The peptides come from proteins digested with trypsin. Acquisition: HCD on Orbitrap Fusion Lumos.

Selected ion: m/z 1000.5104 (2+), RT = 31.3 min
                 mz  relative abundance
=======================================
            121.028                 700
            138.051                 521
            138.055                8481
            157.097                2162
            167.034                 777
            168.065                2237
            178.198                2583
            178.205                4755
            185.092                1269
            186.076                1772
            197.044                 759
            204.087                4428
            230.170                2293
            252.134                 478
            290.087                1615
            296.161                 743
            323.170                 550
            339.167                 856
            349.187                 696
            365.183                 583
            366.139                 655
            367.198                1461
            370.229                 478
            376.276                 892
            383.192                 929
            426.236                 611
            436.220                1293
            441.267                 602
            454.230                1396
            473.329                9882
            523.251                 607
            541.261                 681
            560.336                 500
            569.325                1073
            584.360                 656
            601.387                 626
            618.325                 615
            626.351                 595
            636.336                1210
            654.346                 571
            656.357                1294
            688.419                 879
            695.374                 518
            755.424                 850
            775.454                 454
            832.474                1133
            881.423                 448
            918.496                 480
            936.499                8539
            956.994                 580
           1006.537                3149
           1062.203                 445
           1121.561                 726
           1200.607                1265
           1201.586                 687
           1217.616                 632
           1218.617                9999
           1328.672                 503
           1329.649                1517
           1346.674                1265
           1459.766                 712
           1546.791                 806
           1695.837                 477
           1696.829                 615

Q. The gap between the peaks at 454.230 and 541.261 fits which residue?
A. The distance between the peaks is 87.031, which fits the residue mass of serine (S), 87.032.

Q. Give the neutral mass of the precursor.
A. 1999.006 Da, calculated as (m/z − 1.00728) × 2.

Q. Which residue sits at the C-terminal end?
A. K, that is, lysine.

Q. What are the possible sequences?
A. SPPTASLQPDSSGSSQPK(+229.16), 99%

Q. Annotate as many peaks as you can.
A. 376.276: y1+; 473.329: y2+; 601.387: y3+; 688.419: y4+; 775.454: y5+; 832.474: y6+; 1006.537: y8+; 1121.561: y9+; 1218.617: y10+; 1346.674: y11+; 1459.766: y12+; 1546.791: y13+; 956.994: y17++; 185.092: b2+; 383.192: b4+; 454.230: b5+; 541.261: b6+; 654.346: b7+; 584.360: y3-NH3+; 1200.607: y10-H2O+; 1201.586: y10-NH3+; 1328.672: y11-H2O+; 1329.649: y11-NH3+; 365.183: b4-H2O+; 436.220: b5-H2O+; 523.251: b6-H2O+; 636.336: b7-H2O+; 157.097: a2+; 426.236: a5+; 626.351: a7+; 296.161: internal-PPT; 367.198: internal-PPTA; 230.170: whole tag

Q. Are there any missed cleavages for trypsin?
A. Zero.

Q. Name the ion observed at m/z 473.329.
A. m/z 473.329: y2+, the last 2 residues (PK), charge 1+.

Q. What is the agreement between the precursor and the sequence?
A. Calculation gives m/z 1000.5103, hence an error of +0.1 ppm.

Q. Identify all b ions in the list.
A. b2, b4, b5, b6 and b7.